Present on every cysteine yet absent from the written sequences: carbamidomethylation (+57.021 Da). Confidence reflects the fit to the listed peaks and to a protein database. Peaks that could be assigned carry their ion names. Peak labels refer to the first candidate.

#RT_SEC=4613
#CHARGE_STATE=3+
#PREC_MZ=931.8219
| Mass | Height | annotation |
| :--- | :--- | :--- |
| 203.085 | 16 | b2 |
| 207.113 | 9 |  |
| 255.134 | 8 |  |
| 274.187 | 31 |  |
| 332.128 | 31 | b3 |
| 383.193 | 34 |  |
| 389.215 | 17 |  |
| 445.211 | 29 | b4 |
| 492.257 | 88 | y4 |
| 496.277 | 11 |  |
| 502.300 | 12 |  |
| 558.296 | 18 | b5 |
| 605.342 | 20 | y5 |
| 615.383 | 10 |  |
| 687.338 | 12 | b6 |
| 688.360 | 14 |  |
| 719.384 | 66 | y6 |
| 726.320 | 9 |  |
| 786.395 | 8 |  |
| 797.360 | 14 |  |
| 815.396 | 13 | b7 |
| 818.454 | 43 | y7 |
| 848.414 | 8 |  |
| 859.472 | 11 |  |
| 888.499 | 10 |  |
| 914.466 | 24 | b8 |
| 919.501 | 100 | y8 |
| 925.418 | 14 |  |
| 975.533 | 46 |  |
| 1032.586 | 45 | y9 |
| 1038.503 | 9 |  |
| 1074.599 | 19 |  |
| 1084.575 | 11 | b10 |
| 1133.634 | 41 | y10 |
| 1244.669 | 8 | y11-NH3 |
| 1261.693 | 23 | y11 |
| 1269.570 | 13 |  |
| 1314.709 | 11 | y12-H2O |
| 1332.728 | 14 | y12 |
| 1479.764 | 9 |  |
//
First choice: AMELLEQVGLTEFAQTLTVNLPYGR, very strong, 99%
PTMs: none
Molecular formula: C125H201N31O39S
Monoisotopic mass: 2792.4419 Da
Precursor error: +0.7 ppm
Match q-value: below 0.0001
Neutral mass: 2792.444 Da
Another precursor seems to contribute: SFTSAEQFLAAYDASQVSCLILDVR (3+), giving y2 274.187, y3 389.215, y4 502.300, y5 615.383, y7 888.499, y8 975.533, y9 1074.599

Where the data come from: Sample organism: Cupriavidus necator H16. Sample details: strain: H16 (DSM 428); genome: GCA_000009285.2; material: whole cells; setting: chemostat steady state; medium: minimal medium, ammonium limitation (fructose carbon source); dilution rate: 0.25 per hour. The peptides come from proteins digested with trypsin. MS instrument: Q Exactive HF | fragmentation: HCD.